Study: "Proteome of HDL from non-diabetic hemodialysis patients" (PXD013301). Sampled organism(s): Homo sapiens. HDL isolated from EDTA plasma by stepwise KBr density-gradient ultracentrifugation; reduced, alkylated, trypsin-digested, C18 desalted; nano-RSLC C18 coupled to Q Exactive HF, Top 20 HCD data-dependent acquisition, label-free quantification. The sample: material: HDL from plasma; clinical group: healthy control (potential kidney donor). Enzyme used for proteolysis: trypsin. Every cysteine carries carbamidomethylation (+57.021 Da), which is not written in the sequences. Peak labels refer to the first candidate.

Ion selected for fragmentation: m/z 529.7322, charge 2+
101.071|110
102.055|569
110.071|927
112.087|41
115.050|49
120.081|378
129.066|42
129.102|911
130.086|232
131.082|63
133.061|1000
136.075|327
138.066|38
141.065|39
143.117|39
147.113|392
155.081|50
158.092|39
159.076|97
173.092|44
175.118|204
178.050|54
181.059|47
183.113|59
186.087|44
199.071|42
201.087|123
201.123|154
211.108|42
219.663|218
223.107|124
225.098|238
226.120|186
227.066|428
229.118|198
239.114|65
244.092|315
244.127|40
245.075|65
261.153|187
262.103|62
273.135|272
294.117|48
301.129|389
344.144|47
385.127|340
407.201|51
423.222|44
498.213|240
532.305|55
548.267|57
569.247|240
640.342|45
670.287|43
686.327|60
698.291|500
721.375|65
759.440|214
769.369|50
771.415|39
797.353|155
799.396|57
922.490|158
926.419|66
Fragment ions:
133.061: y1
110.071: Imm-H
102.055: Imm-E
698.291: b6
385.127: b3
244.092: y2-H2O
569.247: b5
498.213: b4
225.098: b2
797.353: b7
245.075: y2-NH3
262.103: y2
769.369: a7
115.050: y1-H2O
344.144: y3-NH3
Peptide candidates:
#1 SHCIAEVEN (99%)
Modifications: only the fixed ones
Precursor mass error: -0.0 ppm
Matched intensity: 42%
Bonds covered: 7 of 8
Source protein: Albumin (ALB, P02768)
Protein's organism: Homo sapiens
Observed mass: 1057.450 Da